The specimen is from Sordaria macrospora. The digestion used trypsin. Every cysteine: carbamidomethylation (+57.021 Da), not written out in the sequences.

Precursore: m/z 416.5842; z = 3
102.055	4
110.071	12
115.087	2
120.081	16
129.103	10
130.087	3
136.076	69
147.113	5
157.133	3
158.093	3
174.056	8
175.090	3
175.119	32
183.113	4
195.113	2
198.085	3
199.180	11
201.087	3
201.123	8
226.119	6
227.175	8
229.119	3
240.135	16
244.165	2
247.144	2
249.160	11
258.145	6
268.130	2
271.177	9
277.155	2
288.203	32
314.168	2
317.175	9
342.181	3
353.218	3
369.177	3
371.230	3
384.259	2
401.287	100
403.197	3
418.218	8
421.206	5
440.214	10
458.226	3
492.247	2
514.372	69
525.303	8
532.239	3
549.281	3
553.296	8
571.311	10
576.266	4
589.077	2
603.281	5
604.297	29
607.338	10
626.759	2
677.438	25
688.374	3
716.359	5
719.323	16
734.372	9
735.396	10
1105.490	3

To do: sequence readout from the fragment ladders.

The precursor, m/z 416.5842 with charge state 3+, has neutral mass 1246.731 Da.

y series, C-terminal end first, starting from the mass of water plus a proton (19.018):
y1 175.119: +156.101 = R
y2 288.203: +113.084 = L/I
y3 401.287: +113.084 = L/I
y4 514.372: +113.085 = L/I
y5 677.438: +163.066 = Y
Whole peptide (MH+) minus the last y ion: 570.30 = a gap (residues unknown)

Stepping through the b ions from the N-terminus, beginning from a proton (1.007):
b2 258.145: +257.138 = tentatively E + K, or R + T, order unknown
b4 458.226: +200.081 = tentatively A + E, order unknown
b5 571.311: +113.085 = L/I
b6 734.372: +163.061 = Y

Reading, N- to C-terminus: <257.138><200.081>LYLLLR (unresolved stretches are given as masses). I and L are not distinguished.

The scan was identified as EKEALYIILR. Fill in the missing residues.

The gap of 257.138 is EK, calculated 257.138.
The gap of 200.081 is EA, calculated 200.080.
Whole peptide: calculated 1246.729 Da, measured 1246.731.

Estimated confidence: very high
Annotation: a1 = 102.055; imm. Y = 136.076; y1-17 = 158.093; y1 = 175.119; II-28 internal = 199.180; EA internal = 201.087; II internal = 227.175; b2-18 = 240.135; b2 = 258.145; y2-17 = 271.177; b5-18^2 = 277.155; y2 = 288.203; b3-18 = 369.177; y3-17 = 384.259; y3 = 401.287; b4-18 = 440.214; b4 = 458.226; y4 = 514.372; b5-18 = 553.296; b5 = 571.311; y5 = 677.438; b6-18 = 716.359; b6 = 734.372